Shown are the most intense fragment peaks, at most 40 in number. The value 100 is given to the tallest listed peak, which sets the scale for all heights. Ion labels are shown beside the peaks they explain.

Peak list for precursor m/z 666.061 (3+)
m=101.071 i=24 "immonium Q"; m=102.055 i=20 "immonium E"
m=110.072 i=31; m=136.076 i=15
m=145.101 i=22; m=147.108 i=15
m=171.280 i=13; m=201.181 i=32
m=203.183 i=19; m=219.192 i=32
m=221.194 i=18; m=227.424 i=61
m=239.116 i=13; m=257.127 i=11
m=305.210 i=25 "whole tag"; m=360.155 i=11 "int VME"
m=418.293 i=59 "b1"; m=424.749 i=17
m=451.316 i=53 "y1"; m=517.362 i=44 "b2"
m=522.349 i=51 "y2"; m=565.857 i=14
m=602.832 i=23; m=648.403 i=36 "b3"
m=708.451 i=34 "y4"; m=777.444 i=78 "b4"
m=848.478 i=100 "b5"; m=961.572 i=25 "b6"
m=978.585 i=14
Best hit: [+304.2054]-IVMEAIQQASVAK[+304.2054] (confidence 99%)
Modifications: an iTRAQ 8-plex tag on the N-terminus and an iTRAQ 8-plex tag on K13; Matched intensity: 62%; Backbone bonds with an ion: 9 of 12; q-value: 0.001; Residues the ladder does not order: Q7-A9, S10-V11

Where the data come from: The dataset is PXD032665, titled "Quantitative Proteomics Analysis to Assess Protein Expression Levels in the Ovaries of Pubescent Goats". Organism(s): Capra hircus. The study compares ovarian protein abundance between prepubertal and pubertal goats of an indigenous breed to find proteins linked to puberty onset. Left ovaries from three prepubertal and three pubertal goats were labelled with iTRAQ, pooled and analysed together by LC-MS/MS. Conditions of this sample: strain: Anhui white goat; material: ovary; itraq mix: prepubertal and pubertal ovaries. The digesting enzyme was trypsin. The data come from Q Exactive HF.